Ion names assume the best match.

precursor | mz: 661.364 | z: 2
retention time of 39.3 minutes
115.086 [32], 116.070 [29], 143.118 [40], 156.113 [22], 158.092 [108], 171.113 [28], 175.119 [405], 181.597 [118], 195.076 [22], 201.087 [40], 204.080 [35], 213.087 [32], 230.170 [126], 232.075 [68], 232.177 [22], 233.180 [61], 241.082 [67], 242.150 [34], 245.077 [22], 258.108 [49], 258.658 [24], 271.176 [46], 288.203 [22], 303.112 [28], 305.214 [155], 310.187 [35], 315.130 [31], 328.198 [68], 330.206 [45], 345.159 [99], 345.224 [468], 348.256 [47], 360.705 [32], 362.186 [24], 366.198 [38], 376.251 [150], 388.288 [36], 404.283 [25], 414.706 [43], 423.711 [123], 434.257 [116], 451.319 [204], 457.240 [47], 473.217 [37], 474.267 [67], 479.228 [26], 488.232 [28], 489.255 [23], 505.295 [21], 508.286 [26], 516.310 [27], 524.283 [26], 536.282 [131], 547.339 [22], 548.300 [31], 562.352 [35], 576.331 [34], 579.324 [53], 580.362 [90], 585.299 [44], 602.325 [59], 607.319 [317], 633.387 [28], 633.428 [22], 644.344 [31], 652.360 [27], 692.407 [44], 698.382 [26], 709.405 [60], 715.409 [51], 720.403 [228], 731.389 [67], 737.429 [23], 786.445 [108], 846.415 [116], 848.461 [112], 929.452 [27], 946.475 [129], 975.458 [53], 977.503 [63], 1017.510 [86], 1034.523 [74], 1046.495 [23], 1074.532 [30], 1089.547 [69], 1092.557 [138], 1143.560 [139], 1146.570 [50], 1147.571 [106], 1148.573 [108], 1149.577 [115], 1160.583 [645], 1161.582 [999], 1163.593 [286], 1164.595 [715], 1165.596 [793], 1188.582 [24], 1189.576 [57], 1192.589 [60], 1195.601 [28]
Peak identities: 175.119 [y1+ +R], 288.203 [y2+ +L], 345.224 [y3+ +G], 474.267 [y4+ +E], 602.325 [y5+ +Q], 715.409 [y6+ +L], 786.445 [y7+ +A], 946.475 [y8+ +C(cam)], 376.251 [b1+ +(tmtpro)-A], 536.282 [b2+ +C(cam)], 607.319 [b3+ +A], 720.403 [b4+ +L], 848.461 [b5+ +Q], 977.503 [b6+ +E], 1034.523 [b7+ +G], 158.092 [y1-NH3+], 271.176 [y2-NH3+], 328.198 [y3-NH3+], 457.240 [y4-NH3+], 585.299 [y5-NH3+], 698.382 [y6-NH3+], 929.452 [y8-NH3+], 348.256 [a1+], 508.286 [a2+], 579.324 [a3+], 692.407 [a4+], 652.360 [p-H2O++], 315.130 [QEG internal], 345.159 [C(cam)AL internal], 473.217 [C(cam)ALQ internal], 305.214 [cleaved tag]
Likeliest peptide: (tmtpro)-AC(cam)ALQEGLR
Probability correct: 99%
Competing matches: none close
Mods: a TMTpro tag on the N-terminus and carbamidomethylation on C2
Calculated mass: 1320.7145 Da
Intensity explained: 32%
Backbone bonds with an ion: 8 of 8
Protein's organism: Mus musculus
Neutral mass: 1320.713 Da
Stretches of unproven order: none

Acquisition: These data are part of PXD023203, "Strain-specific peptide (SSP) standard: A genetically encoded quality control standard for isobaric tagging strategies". The material is from Mus musculus. Recorded for this sample: material: liver; mixed channels: liver from 8 mouse strains (129S1/SvImJ, A/J, C57BL/6J, CAST/EiJ, NOD/ShiLtJ, NZO/HlLtJ, PWK/PhJ, WSB/EiJ). Digested with trypsin. The mass spectrometer used was Orbitrap Eclipse, with HCD as the fragmentation method.